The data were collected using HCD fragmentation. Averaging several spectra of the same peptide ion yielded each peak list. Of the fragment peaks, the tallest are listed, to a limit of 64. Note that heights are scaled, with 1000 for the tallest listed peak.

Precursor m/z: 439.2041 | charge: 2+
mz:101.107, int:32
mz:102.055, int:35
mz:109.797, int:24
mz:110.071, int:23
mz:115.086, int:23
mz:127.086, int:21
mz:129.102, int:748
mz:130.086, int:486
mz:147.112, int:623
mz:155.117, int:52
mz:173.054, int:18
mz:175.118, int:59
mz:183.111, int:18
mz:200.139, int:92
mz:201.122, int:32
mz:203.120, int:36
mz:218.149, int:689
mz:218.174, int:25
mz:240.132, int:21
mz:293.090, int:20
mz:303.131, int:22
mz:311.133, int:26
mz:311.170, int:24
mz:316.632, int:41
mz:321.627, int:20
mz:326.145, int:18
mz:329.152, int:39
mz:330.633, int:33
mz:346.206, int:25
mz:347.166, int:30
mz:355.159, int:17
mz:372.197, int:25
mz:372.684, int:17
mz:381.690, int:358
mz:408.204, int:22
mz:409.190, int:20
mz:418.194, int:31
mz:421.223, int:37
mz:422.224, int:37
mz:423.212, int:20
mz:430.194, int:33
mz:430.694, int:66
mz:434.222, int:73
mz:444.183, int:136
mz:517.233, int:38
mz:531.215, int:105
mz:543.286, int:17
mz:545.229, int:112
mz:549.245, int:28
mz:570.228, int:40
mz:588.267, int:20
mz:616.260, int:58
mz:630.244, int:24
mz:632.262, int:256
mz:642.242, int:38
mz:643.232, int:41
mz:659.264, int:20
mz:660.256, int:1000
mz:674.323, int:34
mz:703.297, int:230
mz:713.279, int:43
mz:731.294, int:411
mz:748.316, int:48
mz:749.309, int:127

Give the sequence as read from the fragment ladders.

Taking the precursor at m/z 439.2041 with its charge of 2+, we get a neutral mass of 876.394 Da.

The y-ion series, read from the C-terminus, with a start of 19.018 (water plus a proton):
y1 147.112: +128.094 = K
y2 218.149: +71.037 = A
y4 434.222: +216.073 = a gap consistent with D + T, or E + S
y5 549.245: +115.023 = D
Final y -> MH+: 328.16 = a gap, not read here

b ions read from the N-terminal end; the starting point is a proton (1.007):
b2 173.054: +172.047 = a gap consistent with D + G
b3 329.152: +156.098 = R
b4 444.183: +115.031 = D
b5 531.215: +87.032 = S
b6 660.256: +129.041 = E
b7 731.294: +71.038 = A
Going from the last b ion to the whole peptide (MH+ minus water): 128.10 = K

These singly charged ions give only part of the sequence: (172.047 Da)RDSEAK.

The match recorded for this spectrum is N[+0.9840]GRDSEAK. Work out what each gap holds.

- N[+0.9840]G: calculated 172.048, observed 172.047
The whole peptide comes to 876.394 Da, against 876.394 measured.

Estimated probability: 0.99
Annotation: 147.112 y1 | 218.149 y2 | 434.222 y4 | 549.245 y5 | 381.690 y7^2+ | 173.054 b2 | 329.152 b3 | 444.183 b4 | 531.215 b5 | 660.256 b6 | 330.633 b6^2+ | 731.294 b7 | 129.102 y1-H2O | 130.086 y1-NH3 | 200.139 y2-H2O | 201.122 y2-NH3 | 372.684 y7-H2O^2+ | 642.242 b6-H2O | 643.232 b6-NH3 | 321.627 b6-H2O^2+ | 713.279 b7-H2O | 632.262 a6 | 703.297 a7 | 430.194 precursor-H2O^2+ | 430.694 precursor-NH3^2+ | 101.107 immonium K | 102.055 immonium E